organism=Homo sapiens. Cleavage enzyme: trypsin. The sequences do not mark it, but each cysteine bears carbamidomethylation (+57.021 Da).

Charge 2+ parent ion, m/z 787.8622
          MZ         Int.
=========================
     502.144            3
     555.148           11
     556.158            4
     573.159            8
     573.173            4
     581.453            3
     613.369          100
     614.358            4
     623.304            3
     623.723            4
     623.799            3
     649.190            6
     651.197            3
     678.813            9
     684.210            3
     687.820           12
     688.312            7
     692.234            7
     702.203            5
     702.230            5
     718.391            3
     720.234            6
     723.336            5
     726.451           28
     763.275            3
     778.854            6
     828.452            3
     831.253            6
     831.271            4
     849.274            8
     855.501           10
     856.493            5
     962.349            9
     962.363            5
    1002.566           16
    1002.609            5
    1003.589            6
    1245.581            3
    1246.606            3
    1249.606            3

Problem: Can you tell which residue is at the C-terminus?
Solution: The residue is arginine (R).

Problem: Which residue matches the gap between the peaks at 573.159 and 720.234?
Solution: Observed difference: 147.075. Matching residue: phenylalanine (F). Residue mass: 147.068.

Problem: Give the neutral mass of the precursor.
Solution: Multiplying (m/z − 1.00728) by 2 gives a neutral mass of 1573.710 Da.

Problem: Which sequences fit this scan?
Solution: EAEY[Phospho]FELPELVR (99%)

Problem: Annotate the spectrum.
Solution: [(555.148, "b4-H2O"), (573.159, "b4"), (613.369, "y5"), (623.304, "y9^2"), (649.190, "internal EY[Phospho]FE"), (678.813, "y10-H2O^2"), (687.820, "y10^2"), (692.234, "a5"), (702.230, "b5-H2O"), (720.234, "b5"), (723.336, "y11^2"), (726.451, "y6"), (778.854, "precursor-H2O^2"), (831.253, "b6-H2O"), (849.274, "b6"), (855.501, "y7"), (962.349, "b7"), (1002.566, "y8"), (1245.581, "y9")]

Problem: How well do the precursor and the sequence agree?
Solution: A theoretical m/z of 787.8605 puts the error at +2.1 ppm.